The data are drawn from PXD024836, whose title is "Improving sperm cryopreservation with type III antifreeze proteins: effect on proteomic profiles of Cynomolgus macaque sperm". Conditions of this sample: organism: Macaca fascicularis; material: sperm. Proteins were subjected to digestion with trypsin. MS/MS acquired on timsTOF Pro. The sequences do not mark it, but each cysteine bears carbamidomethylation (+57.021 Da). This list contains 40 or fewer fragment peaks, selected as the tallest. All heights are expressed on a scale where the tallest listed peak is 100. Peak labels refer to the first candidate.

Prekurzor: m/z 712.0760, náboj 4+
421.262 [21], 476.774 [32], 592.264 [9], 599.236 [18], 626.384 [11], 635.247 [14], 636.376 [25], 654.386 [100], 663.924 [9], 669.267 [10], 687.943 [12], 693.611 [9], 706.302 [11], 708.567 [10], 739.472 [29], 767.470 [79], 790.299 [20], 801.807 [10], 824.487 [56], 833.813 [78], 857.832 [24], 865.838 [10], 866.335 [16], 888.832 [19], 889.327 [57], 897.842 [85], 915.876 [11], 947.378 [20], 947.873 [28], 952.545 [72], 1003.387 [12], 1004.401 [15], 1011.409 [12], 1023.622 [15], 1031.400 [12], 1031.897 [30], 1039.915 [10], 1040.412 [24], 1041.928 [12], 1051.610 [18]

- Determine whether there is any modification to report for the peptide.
  Yes, record oxidation on M14.

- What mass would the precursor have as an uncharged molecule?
  2844.275 Da, i.e. (m/z − 1.00728) × 4.

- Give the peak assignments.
  * 592.264 = y5
* 706.302 = y6
* 866.335 = y7
* 1003.387 = y8
* 635.247 = y10²⁺
* 790.299 = y12²⁺
* 833.813 = y13²⁺
* 897.842 = y14²⁺
* 947.378 = y15²⁺
* 1011.409 = y16²⁺
* 1039.915 = y17²⁺
* 693.611 = y17³⁺
* 654.386 = b6
* 767.470 = b7
* 824.487 = b8
* 952.545 = b9
* 476.774 = b9²⁺
* 1051.610 = b10
* 865.838 = y14-CH4SO²⁺
* 888.832 = y14-H2O²⁺
* 889.327 = y14-NH3²⁺
* 1031.400 = y17-NH3²⁺
* 636.376 = b6-H2O
* 739.472 = a7
* 1023.622 = a10
* 947.873 = y15²⁺+i
* 1040.412 = y17²⁺+i

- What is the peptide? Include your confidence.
  IRPISSIGQVQSYM[+15.9949]EHHCNNSTDR
ID confidence: very high

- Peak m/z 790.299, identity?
  m/z 790.299: y12²⁺, the last 12 residues (YMEHHCNNSTDR), charge 2+.